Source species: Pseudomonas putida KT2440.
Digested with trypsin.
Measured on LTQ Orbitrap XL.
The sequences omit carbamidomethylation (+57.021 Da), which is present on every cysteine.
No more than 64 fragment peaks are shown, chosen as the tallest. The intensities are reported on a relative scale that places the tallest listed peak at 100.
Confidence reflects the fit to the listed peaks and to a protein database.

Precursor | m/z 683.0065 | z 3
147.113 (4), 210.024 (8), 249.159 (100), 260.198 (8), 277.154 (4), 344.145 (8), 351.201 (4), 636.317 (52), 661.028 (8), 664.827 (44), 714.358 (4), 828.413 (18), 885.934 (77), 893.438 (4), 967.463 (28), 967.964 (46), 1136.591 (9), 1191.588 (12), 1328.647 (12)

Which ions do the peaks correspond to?
147.11 = y_1 +K | 351.20 = y_3 +FG | 636.32 = y_6 +PGM | 1191.59 = y_11 | 1328.65 = y_12 +H | 664.83 = y_12^2 | 714.36 = y_13^2 +V | 828.41 = y_15^2 +DL | 885.93 = y_16^2 +D | 967.46 = y_17^2 +Y | 277.15 = b_2 +LY | 249.16 = a_2 | 344.15 = internal DDL | 967.96 = y_17^2 iso1

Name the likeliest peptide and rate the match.
* LYDDLVHAQNNKPGMFGK | near certain

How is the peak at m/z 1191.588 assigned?
That peak, m/z 1191.588, is y_11: the last 11 residues (AQNNKPGMFGK), charge 1+.

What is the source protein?
Cell division protein ZapE (zapE, Q88NA0), residues 32 to 49.